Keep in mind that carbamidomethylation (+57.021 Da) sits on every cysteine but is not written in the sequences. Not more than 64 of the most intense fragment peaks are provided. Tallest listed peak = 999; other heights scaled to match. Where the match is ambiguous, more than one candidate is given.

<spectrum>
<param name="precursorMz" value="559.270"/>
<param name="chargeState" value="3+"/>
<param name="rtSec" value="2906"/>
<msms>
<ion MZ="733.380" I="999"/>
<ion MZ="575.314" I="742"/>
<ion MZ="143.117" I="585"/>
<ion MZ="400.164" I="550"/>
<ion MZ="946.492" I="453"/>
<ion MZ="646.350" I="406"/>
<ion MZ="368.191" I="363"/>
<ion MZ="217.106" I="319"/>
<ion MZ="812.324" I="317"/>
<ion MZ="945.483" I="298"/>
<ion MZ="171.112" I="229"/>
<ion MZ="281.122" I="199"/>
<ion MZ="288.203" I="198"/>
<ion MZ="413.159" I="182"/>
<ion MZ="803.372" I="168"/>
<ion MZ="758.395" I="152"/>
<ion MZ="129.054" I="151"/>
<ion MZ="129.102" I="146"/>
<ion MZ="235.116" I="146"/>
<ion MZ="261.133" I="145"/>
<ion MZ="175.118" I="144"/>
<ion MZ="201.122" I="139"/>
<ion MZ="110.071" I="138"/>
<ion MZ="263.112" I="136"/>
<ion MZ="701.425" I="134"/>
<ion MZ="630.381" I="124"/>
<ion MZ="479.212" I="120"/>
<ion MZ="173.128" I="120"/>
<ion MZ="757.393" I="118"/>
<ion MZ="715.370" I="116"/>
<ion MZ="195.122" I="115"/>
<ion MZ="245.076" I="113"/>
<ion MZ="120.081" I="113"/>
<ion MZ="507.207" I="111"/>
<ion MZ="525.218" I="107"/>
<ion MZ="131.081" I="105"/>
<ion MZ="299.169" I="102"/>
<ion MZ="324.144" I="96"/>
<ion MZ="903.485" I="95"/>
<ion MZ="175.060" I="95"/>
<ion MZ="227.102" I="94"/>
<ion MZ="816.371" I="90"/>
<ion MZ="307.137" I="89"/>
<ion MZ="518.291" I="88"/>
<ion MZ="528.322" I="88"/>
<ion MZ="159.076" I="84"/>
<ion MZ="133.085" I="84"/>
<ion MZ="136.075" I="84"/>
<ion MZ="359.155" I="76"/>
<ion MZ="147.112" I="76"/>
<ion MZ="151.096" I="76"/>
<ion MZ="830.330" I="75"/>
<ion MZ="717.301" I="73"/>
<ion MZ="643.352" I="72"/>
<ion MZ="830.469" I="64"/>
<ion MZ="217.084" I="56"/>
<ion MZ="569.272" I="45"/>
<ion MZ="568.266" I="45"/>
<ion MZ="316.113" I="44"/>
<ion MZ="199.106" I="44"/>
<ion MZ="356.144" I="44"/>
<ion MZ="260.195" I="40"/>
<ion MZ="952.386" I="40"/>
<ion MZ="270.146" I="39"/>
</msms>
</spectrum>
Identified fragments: 175.118 [y1]; 288.203 [y2]; 316.113 [int. EEG]; 356.144 [int. PEE]; 359.155 [int. AGTE]; 400.164 [b4-H2O]; 518.291 [y4]; 575.314 [y5]; 646.350 [y6]; 715.370 [y7-H2O]; 733.380 [y7]; 812.324 [b8-H2O]; 830.330 [b8]; 903.485 [y9]
Likeliest peptide: GSICPEEGISAGTELR [firm]
Molecular formula: C68H114N20O27S; Explained intensity: 36%; Bond coverage: 8 of 15; Protein: Matrilin-4 (MATN4, O95460); Residues: 563-578; Taxon: Homo sapiens

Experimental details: Organism of origin: Homo sapiens. The enzyme used for digestion was trypsin. Dissociation method: HCD.